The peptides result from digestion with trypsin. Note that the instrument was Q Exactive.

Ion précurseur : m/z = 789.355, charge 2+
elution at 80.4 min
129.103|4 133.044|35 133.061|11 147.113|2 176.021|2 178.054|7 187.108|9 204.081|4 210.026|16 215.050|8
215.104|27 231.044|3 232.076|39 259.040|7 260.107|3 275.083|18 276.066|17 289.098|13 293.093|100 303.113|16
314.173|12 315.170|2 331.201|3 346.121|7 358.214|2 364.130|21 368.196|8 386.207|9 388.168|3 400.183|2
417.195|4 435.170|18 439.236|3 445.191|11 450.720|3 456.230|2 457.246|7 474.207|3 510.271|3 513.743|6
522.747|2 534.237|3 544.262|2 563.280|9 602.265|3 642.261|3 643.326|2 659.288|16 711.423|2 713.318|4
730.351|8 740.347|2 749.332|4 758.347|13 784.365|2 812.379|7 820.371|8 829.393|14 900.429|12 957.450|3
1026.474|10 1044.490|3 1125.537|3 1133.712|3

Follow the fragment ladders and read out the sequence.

The precursor ion (m/z 789.355, charge 2+) has a neutral mass of 1576.695 Da.

From a start of water plus a proton (19.018), the y ions read from the C-terminal end:
y1 133.061: +114.043 = N
y2 293.093: +160.032 = C(+57.02)
y3 364.130: +71.037 = A
y4 435.170: +71.040 = A
y5 534.237: +99.067 = V
y? 749.332: +215.095 = a gap (could be N + T, or Q + S, in either order)
y? 820.371: +71.039 = A
Remaining mass between the last y ion and MH+: 757.33 = an unassigned stretch

The b ions, taken from the N-terminus, build up from a proton (1.007):
b2 215.104: +214.097 = a gap (could be D + V, in either order)
b3 314.173: +99.069 = V
b4 474.207: +160.034 = C(+57.02)
b5 602.265: +128.058 = Q
b6 659.288: +57.023 = G
b7 758.347: +99.059 = V
b8 829.393: +71.046 = A
b9 900.429: +71.036 = A
b10 957.450: +57.021 = G
b11 1044.490: +87.040 = S

Partial sequence: <gap 214.097>VC(+57.02)QGVAAGSVAAC(+57.02)N.

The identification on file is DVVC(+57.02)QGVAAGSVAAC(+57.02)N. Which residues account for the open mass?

DV accounts for the 214.097 gap (calc. 214.095).
Calculated mass 1576.697 Da; observed 1576.695 Da.

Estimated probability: 0.99
Matched peaks:
imm C(cam): 133.04
y1: 133.06
a2: 187.11
int. AC(+57.02)-CO: 204.08
b2: 215.10
int. AC(+57.02): 232.08
int. VC(+57.02): 260.11
y2-H2O: 275.08
y2-NH3: 276.07
int. C(+57.02)Q: 289.10
y2: 293.09
int. AAC(+57.02): 303.11
b3: 314.17
int. AGSV: 315.17
y3-H2O: 346.12
y3: 364.13
int. VC(+57.02)Q: 388.17
y4: 435.17
int. VC(+57.02)QG: 445.19
b4: 474.21
y5: 534.24
b5: 602.27
b6-NH3: 642.26
b6: 659.29
b7-H2O: 740.35
y8: 749.33
b7: 758.35
y9: 820.37
b8: 829.39
b9: 900.43
b10: 957.45
b11-H2O: 1026.47
b11: 1044.49
b12-H2O: 1125.54